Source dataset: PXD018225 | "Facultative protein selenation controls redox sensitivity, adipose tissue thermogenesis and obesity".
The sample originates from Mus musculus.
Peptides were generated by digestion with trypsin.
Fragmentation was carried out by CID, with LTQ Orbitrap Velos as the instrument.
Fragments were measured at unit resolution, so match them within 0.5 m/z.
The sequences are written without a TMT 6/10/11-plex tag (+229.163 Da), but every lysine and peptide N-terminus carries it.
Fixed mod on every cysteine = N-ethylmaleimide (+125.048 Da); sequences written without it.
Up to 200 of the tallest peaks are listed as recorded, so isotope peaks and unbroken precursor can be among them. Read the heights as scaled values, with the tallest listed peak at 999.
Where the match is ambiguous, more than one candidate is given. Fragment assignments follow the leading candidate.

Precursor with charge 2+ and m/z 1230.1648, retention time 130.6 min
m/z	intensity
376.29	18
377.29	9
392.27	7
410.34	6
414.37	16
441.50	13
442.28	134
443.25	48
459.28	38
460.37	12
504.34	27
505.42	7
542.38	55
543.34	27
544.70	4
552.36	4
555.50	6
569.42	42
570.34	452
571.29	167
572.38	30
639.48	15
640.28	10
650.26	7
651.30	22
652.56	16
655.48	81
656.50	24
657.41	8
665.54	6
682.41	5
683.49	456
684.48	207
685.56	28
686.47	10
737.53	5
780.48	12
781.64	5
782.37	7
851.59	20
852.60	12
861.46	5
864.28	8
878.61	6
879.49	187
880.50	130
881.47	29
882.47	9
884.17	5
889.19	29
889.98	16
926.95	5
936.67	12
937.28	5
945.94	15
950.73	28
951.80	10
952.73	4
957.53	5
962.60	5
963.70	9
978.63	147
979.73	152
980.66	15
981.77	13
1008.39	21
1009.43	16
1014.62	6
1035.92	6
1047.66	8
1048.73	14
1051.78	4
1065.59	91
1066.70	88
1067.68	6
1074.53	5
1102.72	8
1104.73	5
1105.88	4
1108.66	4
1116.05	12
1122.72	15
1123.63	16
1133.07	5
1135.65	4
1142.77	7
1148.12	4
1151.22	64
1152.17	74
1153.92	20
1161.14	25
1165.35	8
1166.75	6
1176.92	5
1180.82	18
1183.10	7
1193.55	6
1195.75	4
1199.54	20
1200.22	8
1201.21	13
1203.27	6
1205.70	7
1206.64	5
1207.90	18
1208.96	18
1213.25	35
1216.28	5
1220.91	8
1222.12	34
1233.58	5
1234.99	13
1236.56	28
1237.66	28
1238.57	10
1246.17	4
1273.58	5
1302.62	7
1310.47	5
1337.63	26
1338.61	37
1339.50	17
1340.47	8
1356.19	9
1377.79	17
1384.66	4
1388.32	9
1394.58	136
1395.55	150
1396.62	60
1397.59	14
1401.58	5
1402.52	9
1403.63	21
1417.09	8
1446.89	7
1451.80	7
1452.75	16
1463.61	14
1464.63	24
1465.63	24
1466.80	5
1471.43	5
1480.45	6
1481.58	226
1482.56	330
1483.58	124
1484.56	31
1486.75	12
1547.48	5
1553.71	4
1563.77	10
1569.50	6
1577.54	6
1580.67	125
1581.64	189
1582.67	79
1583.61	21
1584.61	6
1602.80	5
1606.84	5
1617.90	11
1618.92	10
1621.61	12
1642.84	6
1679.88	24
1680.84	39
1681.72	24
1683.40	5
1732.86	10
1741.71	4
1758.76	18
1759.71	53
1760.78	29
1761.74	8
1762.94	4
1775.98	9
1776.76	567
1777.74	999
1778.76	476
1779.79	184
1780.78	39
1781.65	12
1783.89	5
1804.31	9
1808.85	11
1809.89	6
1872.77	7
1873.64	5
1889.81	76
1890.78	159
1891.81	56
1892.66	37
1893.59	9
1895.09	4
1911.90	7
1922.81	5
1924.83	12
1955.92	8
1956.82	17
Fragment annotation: 504.34 = y2 | 651.30 = y3 | 1008.39 = y5 | 1236.56 = y6 | 1337.63 = y7 | 1394.58 = y8 | 1481.58 = y9 | 1580.67 = y10 | 1679.88 = y11 | 1776.76 = y12 | 1889.81 = y13 | 442.28 = b2 | 570.34 = b3 | 683.49 = b4 | 978.63 = b7 | 1065.59 = b8 | 1464.63 = y9-NH3 | 1759.71 = y12-NH3 | 542.38 = a3 | 655.48 = a4 | 950.73 = a7 | 879.49 = y4 or b6 | 443.25 = b2 isotope | 505.42 = y2 isotope | 571.29 = b3 isotope | 684.48 = b4 isotope | 1009.43 = y5 isotope | 1465.63 = y9-NH3 isotope | 1760.78 = y12-NH3 isotope
Rank 1: VLQLPVVSGTCECFQK (99%)
Formula: C105[13C]8H181N23[15N]2O31S2 | Taxon: Mus musculus | Observed mass: 2458.315 Da | Order not fixed by the main ion series: V1-L2, E12-C13, Q15-K16